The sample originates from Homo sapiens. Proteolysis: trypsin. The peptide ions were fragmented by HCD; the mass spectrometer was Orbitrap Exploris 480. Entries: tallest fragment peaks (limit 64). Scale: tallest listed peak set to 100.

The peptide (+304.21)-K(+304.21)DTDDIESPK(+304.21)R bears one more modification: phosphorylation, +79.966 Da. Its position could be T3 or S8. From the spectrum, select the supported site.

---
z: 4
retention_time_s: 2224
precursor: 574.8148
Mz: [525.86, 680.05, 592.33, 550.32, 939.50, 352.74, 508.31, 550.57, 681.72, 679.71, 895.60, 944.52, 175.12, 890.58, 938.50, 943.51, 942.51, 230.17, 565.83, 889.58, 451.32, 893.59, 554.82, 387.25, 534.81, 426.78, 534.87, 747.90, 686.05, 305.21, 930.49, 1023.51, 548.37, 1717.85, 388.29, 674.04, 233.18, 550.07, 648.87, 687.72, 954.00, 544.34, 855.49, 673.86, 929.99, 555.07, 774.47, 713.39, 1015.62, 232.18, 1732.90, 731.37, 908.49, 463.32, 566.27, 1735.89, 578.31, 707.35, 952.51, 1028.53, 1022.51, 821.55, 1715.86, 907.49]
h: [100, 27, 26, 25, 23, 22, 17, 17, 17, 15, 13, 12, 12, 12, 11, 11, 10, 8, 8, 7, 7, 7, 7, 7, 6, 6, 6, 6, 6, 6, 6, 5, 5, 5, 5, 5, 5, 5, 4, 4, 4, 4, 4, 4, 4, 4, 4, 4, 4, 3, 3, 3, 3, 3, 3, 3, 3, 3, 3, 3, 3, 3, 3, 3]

The site is S8, and the peptide is written (+304.21)-K(+304.21)DTDDIES(+79.97)PK(+304.21)R. A modification at S8 accounts for b4 2+ at 534.81, b5 2+ at 592.33 and b6 2+ at 648.87, whereas one at T3 does not.

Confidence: near certain
Identified fragments: y1 = 175.12, whole tag = 305.21, y3 2+ = 352.74, y4-H3PO4 2+ = 387.25, b2 2+ = 426.78, y6-H3PO4 2+ = 508.31, b4 2+ = 534.81, prec-H3PO4 4+ = 550.32, prec-H3PO4 4+ isotope = 550.57, y7-H3PO4 2+ = 565.83, b5 2+ = 592.33, b6 2+ = 648.87, y9-H3PO4 2+ = 673.86, b7 2+ = 713.39, y10-H3PO4 2+ = 731.37, b8-H3PO4 2+ = 747.90, y6-H3PO4 = 1015.62